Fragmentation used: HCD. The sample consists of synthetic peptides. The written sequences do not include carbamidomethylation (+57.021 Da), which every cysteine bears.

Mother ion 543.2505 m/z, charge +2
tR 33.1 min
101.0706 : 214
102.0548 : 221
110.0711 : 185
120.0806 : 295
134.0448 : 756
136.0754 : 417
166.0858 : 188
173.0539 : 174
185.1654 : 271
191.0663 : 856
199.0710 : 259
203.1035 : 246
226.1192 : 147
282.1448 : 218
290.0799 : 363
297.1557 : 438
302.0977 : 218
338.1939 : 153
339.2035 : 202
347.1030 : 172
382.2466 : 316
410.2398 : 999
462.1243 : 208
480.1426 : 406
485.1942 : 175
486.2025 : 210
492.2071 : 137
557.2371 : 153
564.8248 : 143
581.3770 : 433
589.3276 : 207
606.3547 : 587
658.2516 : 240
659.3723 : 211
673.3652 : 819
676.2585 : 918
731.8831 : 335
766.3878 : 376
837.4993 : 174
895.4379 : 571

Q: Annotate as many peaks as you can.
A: 101.0706 imm Q; 102.0548 imm E; 134.0448 y1; 173.0539 y2-H2O; 191.0663 y2; 226.1192 internal-PQ; 290.0799 internal-CE; 297.1557 b3; 302.0977 y3-H2O; 339.2035 internal-PQL; 347.1030 internal-CEG; 382.2466 a4; 410.2398 b4; 462.1243 y4-H2O; 480.1426 y4; 486.2025 internal-PVCE; 589.3276 b6-NH3; 606.3547 b6; 658.2516 y6-H2O; 676.2585 y6; 766.3878 b7; 895.4379 b8

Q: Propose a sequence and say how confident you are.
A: APQLPVCEGD - 0.99